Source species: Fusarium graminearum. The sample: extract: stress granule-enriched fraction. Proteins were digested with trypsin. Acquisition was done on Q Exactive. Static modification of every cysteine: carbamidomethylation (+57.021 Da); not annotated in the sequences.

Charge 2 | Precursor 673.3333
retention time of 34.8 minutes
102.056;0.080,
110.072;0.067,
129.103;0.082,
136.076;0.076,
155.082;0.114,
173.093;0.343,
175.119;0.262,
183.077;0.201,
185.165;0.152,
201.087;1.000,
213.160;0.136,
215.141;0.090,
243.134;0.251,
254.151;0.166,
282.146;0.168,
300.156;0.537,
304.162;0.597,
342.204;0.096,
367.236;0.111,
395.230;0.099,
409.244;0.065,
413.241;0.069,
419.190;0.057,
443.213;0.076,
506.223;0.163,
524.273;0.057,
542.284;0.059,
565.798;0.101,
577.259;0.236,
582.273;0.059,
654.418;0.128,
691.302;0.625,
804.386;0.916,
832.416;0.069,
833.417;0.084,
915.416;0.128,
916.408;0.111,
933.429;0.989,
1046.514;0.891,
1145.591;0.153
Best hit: EAVLELNASDER
ID confidence: very high
Modifications: none
Formula: C55H92N16O23
Error: -0.1 ppm
Share of listed intensity explained: 88%
Taxon: Gibberella zeae
Measured neutral mass: 1344.652 Da
Explained peaks:
102.056;0.080 = a1+,
110.072;0.067 = unknown,
129.103;0.082 = unknown,
136.076;0.076 = unknown,
155.082;0.114 = unknown,
173.093;0.343 = a2+,
175.119;0.262 = y1+,
183.077;0.201 = b2-H2O+,
185.165;0.152 = internal VL-CO,
201.087;1.000 = b2+,
213.160;0.136 = internal VL,
215.141;0.090 = internal LE-CO,
243.134;0.251 = internal LE,
254.151;0.166 = unknown,
282.146;0.168 = b3-H2O+,
300.156;0.537 = b3+,
304.162;0.597 = y2+,
342.204;0.096 = internal VLE,
367.236;0.111 = unknown,
395.230;0.099 = b4-H2O+,
409.244;0.065 = unknown,
413.241;0.069 = b4+,
419.190;0.057 = y3+,
443.213;0.076 = unknown,
506.223;0.163 = y4+,
524.273;0.057 = b5-H2O+,
542.284;0.059 = b5+,
565.798;0.101 = unknown,
577.259;0.236 = y5+,
582.273;0.059 = unknown,
654.418;0.128 = unknown,
691.302;0.625 = y6+,
804.386;0.916 = y7+,
832.416;0.069 = unknown,
833.417;0.084 = unknown,
915.416;0.128 = y8-H2O+,
916.408;0.111 = y8-NH3+,
933.429;0.989 = y8+,
1046.514;0.891 = y9+,
1145.591;0.153 = y10+